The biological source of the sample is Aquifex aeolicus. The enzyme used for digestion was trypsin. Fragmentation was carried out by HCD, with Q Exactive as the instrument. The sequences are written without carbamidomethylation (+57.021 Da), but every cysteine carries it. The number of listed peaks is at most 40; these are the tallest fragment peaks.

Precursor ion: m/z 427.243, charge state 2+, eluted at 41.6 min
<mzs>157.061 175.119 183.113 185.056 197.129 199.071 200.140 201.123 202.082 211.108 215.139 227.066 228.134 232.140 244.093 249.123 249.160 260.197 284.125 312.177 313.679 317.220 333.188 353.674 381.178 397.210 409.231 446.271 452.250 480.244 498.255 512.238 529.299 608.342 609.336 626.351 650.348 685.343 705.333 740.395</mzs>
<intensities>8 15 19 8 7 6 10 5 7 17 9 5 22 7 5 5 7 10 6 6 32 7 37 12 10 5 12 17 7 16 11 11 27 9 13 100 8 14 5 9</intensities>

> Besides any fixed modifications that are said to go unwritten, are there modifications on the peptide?
No modification to report.

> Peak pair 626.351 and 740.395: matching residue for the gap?
Between the peaks lies a gap of 114.044, matching asparagine (N), for which the residue mass is 114.043.

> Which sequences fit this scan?
INPPDAVK [98%]

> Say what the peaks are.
{"y3+": 317.220, "y5+": 529.299, "y6+": 626.351, "y6++": 313.679, "y7+": 740.395, "b2+": 228.134, "y6-H2O+": 608.342, "b2-NH3+": 211.108, "a2+": 200.140, "int PDA": 284.125, "int PPDA": 381.178, "int PPDAV": 480.244}